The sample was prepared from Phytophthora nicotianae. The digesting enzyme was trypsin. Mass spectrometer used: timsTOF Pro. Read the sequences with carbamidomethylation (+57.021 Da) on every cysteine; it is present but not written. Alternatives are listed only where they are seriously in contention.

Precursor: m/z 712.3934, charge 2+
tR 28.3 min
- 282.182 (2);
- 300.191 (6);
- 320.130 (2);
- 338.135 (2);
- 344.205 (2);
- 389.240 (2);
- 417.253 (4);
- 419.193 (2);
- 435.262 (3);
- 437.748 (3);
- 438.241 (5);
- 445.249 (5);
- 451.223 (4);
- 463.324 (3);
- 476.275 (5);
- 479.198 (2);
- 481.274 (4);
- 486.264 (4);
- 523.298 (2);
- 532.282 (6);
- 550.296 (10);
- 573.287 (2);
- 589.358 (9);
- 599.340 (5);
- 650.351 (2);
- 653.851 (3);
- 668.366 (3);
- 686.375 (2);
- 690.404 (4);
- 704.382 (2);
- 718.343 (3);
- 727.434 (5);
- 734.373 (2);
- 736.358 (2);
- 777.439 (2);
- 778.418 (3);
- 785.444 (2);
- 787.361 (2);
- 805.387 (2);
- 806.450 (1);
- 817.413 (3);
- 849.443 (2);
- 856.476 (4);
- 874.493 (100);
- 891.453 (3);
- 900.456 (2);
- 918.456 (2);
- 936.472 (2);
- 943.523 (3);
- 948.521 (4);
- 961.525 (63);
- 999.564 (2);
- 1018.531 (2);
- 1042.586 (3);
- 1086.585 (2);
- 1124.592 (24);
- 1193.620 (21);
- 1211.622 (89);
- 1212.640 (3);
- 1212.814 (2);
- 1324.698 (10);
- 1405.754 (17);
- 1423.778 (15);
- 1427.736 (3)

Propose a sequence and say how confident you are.
VLSYSPSTLSLKE
Est. probability: 99%

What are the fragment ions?
m/z 874.493: y8+
m/z 1211.622: y11+
m/z 961.525: y9+
m/z 1124.592: y10+
m/z 1193.620: y11-H2O+
m/z 1423.778: parent+
m/z 1324.698: y12+
m/z 550.296: b5+
m/z 589.358: y5+
m/z 532.282: b5-H2O+
m/z 300.191: b3+
m/z 445.249: b4-H2O+
m/z 599.340: internal-PSTLSL
m/z 476.275: y4+
m/z 948.521: b9+
m/z 451.223: internal-LSYS
m/z 856.476: y8-H2O+
m/z 690.404: y6+
m/z 943.523: y9-H2O+
m/z 653.851: y12-H2O++
m/z 437.748: y8++
m/z 817.413: b8-H2O+
m/z 734.373: b7+
m/z 282.182: b3-H2O+
m/z 338.135: internal-SYS
m/z 389.240: y3+
m/z 777.439: y7+